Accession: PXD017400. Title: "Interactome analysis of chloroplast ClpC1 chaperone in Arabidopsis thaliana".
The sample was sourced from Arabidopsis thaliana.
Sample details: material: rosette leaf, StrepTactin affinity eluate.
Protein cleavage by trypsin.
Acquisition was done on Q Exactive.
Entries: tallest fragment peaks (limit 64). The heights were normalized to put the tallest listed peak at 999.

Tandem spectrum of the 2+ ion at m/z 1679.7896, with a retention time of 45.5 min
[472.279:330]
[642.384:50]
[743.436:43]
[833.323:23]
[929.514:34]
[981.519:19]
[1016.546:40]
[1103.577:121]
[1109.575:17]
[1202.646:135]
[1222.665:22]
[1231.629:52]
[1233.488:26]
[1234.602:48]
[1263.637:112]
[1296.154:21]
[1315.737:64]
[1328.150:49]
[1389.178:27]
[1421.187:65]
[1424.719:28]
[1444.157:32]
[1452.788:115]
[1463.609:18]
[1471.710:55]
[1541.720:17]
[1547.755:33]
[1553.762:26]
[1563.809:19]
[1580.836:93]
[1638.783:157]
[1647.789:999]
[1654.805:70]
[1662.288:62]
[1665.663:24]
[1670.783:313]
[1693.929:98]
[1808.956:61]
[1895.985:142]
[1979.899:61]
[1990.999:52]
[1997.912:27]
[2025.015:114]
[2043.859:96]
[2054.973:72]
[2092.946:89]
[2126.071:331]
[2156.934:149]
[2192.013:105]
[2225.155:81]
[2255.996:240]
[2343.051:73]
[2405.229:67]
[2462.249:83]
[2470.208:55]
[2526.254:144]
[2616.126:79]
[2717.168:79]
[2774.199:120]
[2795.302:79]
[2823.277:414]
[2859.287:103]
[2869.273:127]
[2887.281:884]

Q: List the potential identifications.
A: AESETGEEGPM[+15.9949]VTESDIQHIVSSWTGIPVEK - 99%

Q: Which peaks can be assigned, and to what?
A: [(472.279, "y4"), (642.384, "y6"), (743.436, "y7"), (929.514, "y8"), (1016.546, "y9"), (1103.577, "y10"), (1202.646, "y11"), (1315.737, "y12"), (1452.788, "y13"), (1580.836, "y14"), (1693.929, "y15"), (1808.956, "y16"), (1895.985, "y17"), (2025.015, "y18"), (2126.071, "y19"), (2225.155, "y20"), (2526.254, "y23"), (1263.637, "y23++"), (1328.150, "y24++"), (1421.187, "y26++"), (1471.710, "y27++"), (833.323, "b8"), (1233.488, "b12"), (1463.609, "b14"), (1665.663, "b16"), (2043.859, "b19"), (2156.934, "b20"), (2255.996, "b21"), (2343.051, "b22"), (2616.126, "b24"), (2717.168, "b25"), (2774.199, "b26"), (2887.281, "b27"), (1444.157, "b27++"), (1563.809, "y14-NH3"), (2405.229, "y22-CH4SO"), (2462.249, "y23-CH4SO"), (1231.629, "y23-CH4SO++"), (1296.154, "y24-CH4SO++"), (2092.946, "b20-CH4SO"), (2192.013, "b21-CH4SO"), (2869.273, "b27-H2O"), (1647.789, "precursor-CH4SO++"), (1670.783, "precursor-H2O++")]

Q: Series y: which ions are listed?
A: y4, y6, y7, y8, y9, y10, y11, y12, y13, y14, y15, y16, y17, y18, y19, y20, y23, y24, y26 and y27.

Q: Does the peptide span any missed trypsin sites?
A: Missed sites: 0.

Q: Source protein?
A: Chaperone protein ClpC1, chloroplastic (CLPC1, Q9FI56), residues 560 to 590.

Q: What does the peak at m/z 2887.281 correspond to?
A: That peak, m/z 2887.281, is b27: the first 27 residues (AESETGEEGPMVTESDIQHIVSSWTGI), charge 1+.